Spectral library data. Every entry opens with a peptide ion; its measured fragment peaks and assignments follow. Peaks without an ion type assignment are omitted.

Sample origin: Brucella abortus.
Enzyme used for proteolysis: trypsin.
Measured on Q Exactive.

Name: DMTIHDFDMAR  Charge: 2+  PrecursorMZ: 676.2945
175.119 359 y1+
219.080 333 a2+
247.076 357 b2+
253.093 81 HD internal
330.114 307 b3-H2O+
348.124 264 b3+
377.198 268 y3+
443.201 72 b4-H2O+
446.194 627 y7++
502.735 95 y8++
553.257 83 y9++
639.295 424 y5+
667.295 62 p-H2O++
754.320 771 y6+
891.381 999 y7+
1004.464 186 y8+
1105.513 89 y9+
ID confidence: 0.99

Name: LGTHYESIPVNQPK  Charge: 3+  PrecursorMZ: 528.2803
129.102 128 y1-H2O+
136.076 40 Y immonium
147.113 38 y1+
169.134 229 PV-CO internal
173.129 29 SI-CO internal
183.113 132 SI-H2O internal
197.128 101 PV internal
201.124 231 SI internal
243.110 40 NQ internal
293.171 115 y5++
296.136 26 GTH internal
301.130 26 HY internal
311.172 95 PVN internal
341.699 412 y6++
354.214 28 y3-H2O+
355.199 73 y3-NH3+
381.222 29 a4+
409.218 79 b4+
439.233 161 PVNQ internal
469.240 41 y4-NH3+
486.268 244 y4+
544.291 35 a5+
568.310 34 y5-NH3+
572.281 71 b5+
585.337 999 y5+
682.391 796 y6+
701.321 67 b6+
760.360 70 a7+
770.350 289 b7-H2O+
788.360 249 b7+
883.425 72 b8-H2O+
ID confidence: 0.99

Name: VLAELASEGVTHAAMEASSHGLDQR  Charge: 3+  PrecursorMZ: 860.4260
175.119 106 y1+
185.166 477 a2+
201.088 100 AE internal
213.160 603 b2+
239.115 214 TH internal
284.198 254 b3+
303.176 999 y2+
314.170 329 LAE internal
413.241 249 b4+
427.255 72 LAEL internal
588.306 95 y5+
755.339 99 y14++
805.872 186 y15++
883.915 271 y17++
899.436 111 y8+
948.440 79 y18++
970.465 247 y9+
991.958 544 y19++
1027.477 560 y20++
1027.977 816 y20++ isotope
1084.020 304 y21++
1099.513 113 y10+
1140.035 72 y22-NH3++
1148.539 106 y22++
1184.067 418 y23++
1230.568 252 y11+
1301.574 124 y12+
1372.622 221 y13+
ID confidence: 0.99

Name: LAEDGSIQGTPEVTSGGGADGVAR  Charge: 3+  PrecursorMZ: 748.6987
157.135 149 a2+
161.093 53 TS-CO internal
175.119 278 y1+
185.129 153 b2+
189.086 52 TS internal
199.108 156 TP internal
227.103 497 PE internal
246.157 70 y2+
326.172 198 PEV internal
402.246 473 y4+
427.222 65 TPEV internal
517.275 143 y5+
555.244 155 b6-H2O+
573.250 52 b6+
588.308 147 y6+
628.310 58 y7-NH3+
636.816 78 y14++
645.330 206 y7+
668.328 78 b7-H2O+
686.334 64 b7+
702.352 419 y8+
759.377 999 y9+
814.399 75 b8+
846.409 753 y10+
929.432 219 y11-H2O+
947.455 669 y11+
954.455 209 b10-H2O+
955.444 59 b10-NH3+
972.463 199 b10+
1046.526 152 y12+
1181.532 57 b12-NH3+
1198.567 66 b12+
1272.618 88 y14+
ID confidence: 0.99

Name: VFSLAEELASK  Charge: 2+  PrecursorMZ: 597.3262
120.081 999 F immonium
129.103 38 y1-H2O+
147.113 38 y1+
157.134 13 LA-CO internal
185.129 16 LA internal
207.114 23 FS-CO internal
216.136 18 y2-H2O+
217.098 16 FS-H2O internal
219.150 912 a2+
234.146 124 y2+
235.108 89 FS internal
247.145 330 b2+
254.151 23 SLA-H2O internal
259.093 40 EE internal
272.161 41 SLA internal
305.183 169 y3+
314.170 12 LAE internal
316.166 169 b3-H2O+
334.176 136 b3+
354.167 24 EEL-H2O internal
372.178 43 EEL internal
418.267 160 y4+
429.252 15 b4-H2O+
443.214 81 LAEE internal
529.301 13 y5-H2O+
547.308 122 y5+
658.341 25 y6-H2O+
676.352 214 y6+
747.391 500 y7+
860.474 205 y8+
929.496 81 y9-H2O+
947.507 866 y9+
1094.573 126 y10+
ID confidence: 0.99

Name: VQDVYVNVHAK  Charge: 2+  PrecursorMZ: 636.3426
200.140 64 a2+
209.104 132 HA internal
211.109 372 b2-NH3+
218.151 63 y2+
228.135 542 b2+
237.136 55 VH internal
244.093 282 QD internal
326.136 125 b3-NH3+
343.162 762 b3+
351.179 47 NVH internal
355.209 491 y3+
377.185 56 YVN internal
378.167 150 DVY internal
414.236 66 a4+
442.233 40 b4+
454.279 144 y4+
476.253 38 VYVN internal
568.321 297 y5+
577.804 150 y10-H2O++
578.295 118 y10-NH3++
667.390 396 y6+
830.455 806 y7+
929.526 252 y8+
1027.524 126 y9-NH3+
1044.549 999 y9+
1155.574 68 y10-NH3+
ID confidence: 0.99